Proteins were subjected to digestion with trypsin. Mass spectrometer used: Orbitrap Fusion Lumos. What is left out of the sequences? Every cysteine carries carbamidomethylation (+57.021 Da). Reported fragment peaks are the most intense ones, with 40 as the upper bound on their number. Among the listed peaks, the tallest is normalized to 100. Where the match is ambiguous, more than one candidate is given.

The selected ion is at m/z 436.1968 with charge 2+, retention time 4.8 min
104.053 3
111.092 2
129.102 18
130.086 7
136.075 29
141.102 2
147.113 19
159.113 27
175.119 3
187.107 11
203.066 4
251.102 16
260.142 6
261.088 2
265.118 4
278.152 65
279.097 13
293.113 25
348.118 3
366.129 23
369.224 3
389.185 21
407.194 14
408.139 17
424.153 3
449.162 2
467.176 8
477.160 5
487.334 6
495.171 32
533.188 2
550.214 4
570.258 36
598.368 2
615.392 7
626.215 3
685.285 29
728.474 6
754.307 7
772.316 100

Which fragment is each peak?
immonium M: 104.05
y1-H2O: 129.10
y1-NH3: 130.09
immonium Y: 136.08
y1: 147.11
a2: 159.11
b2: 187.11
internal SD: 203.07
internal DY-CO: 251.10
y2-H2O: 260.14
internal EM: 261.09
internal YE-CO: 265.12
y2: 278.15
internal DY: 279.10
internal YE: 293.11
internal SDY-H2O: 348.12
internal SDY: 366.13
y3-H2O: 389.19
y3: 407.19
internal DYE: 408.14
internal YEM: 424.15
internal SDYE: 495.17
y4: 570.26
y5: 685.29
y6-H2O: 754.31
y6: 772.32

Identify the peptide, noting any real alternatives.
VSDYEMK [99%]

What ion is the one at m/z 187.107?
The m/z 187.107 peak is b2, meaning the first 2 residues (VS), charge 1+.

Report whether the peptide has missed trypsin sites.
No.

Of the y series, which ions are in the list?
y1, y2, y3, y4, y5 and y6.

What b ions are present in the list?
b2.